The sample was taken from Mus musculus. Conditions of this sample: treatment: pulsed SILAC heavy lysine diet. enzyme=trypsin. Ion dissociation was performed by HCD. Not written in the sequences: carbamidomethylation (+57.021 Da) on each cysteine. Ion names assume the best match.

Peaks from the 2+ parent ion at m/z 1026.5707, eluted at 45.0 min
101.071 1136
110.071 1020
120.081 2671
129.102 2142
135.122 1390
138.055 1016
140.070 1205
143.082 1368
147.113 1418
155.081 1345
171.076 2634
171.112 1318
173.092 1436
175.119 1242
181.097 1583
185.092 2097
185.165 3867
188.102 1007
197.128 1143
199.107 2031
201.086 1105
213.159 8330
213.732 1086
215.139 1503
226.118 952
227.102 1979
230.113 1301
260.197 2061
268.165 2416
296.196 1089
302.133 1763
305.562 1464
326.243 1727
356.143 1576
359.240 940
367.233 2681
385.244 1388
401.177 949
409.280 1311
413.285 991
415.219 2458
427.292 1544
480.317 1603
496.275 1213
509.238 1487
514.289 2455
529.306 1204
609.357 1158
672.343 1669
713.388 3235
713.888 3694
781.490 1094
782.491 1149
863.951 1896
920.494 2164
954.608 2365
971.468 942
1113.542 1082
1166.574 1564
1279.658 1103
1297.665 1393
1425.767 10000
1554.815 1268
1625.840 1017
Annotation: 147.113 -> y(1) +K | 260.197 -> y(2) +L | 954.608 -> y(9) | 1425.767 -> y(14) | 713.388 -> y(14)++ | 1554.815 -> y(15) +E | 1625.840 -> y(16) +A | 863.951 -> y(17)++ +T | 920.494 -> y(18)++ +L | 213.159 -> b(2) +IV | 326.243 -> b(3) +L | 427.292 -> b(4) +T | 129.102 -> y(1)-H2O | 409.280 -> b(4)-H2O | 480.317 -> b(5)-H2O | 609.357 -> b(6)-H2O | 185.165 -> a(2) | 302.133 -> internal TAE | 385.244 -> internal VLTA | 415.219 -> internal LTAE | 713.888 -> y(14)++ iso1
Plausible peptides:
1. IVLTAEPSGDDVRGPSVVLK (very likely, 90%)
Modified residues: none | Chemical formula: C90H154N24O30 | Bonds covered: 8 of 19 | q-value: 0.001 | Protein: Collagen alpha-3(VI) chain (Col6a3, E9PWQ3) | Species: Mus musculus | Order not shown by the fragments: I1-V2, P7-D11, V12-V18